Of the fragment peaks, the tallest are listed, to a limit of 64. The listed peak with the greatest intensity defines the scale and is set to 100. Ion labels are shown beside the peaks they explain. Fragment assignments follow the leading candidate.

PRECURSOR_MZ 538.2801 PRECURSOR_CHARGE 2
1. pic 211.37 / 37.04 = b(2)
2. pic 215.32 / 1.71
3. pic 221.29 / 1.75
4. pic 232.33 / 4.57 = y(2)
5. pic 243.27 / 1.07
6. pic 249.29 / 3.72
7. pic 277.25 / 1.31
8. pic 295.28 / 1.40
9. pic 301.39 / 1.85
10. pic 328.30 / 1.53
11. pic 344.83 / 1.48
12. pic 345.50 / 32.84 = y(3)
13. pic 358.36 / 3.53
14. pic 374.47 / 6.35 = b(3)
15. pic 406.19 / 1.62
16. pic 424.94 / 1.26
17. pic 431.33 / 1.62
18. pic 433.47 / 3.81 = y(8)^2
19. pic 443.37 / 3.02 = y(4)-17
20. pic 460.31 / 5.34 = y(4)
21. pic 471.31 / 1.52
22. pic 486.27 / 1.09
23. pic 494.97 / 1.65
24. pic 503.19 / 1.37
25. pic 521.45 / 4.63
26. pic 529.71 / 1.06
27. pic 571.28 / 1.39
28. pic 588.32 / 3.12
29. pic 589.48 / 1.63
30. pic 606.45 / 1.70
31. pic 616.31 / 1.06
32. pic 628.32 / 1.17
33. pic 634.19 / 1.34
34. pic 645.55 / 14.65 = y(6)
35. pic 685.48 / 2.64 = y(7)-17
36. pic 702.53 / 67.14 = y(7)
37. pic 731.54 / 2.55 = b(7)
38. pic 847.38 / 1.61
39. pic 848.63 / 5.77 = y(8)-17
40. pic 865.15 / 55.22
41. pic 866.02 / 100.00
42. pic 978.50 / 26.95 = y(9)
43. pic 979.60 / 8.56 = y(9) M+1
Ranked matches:
  PIYGGQDIGR - 0.99
Modified residues: none | Theoretical neutral mass: 1074.5458 Da | Matched intensity: 52% | Protein's organism: Bacillus subtilis

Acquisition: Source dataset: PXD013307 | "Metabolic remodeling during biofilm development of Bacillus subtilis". The specimen is from Bacillus subtilis subsp. subtilis NCIB 3610 = ATCC 6051 = DSM 10. Sample conditions: strain: NCIB 3610; material: pellicle biofilm cells; time: 32 h. The protein sample was treated with trypsin for digestion. Note that fragmentation was by HCD. The fragment scans are low resolution (about ±0.5 m/z).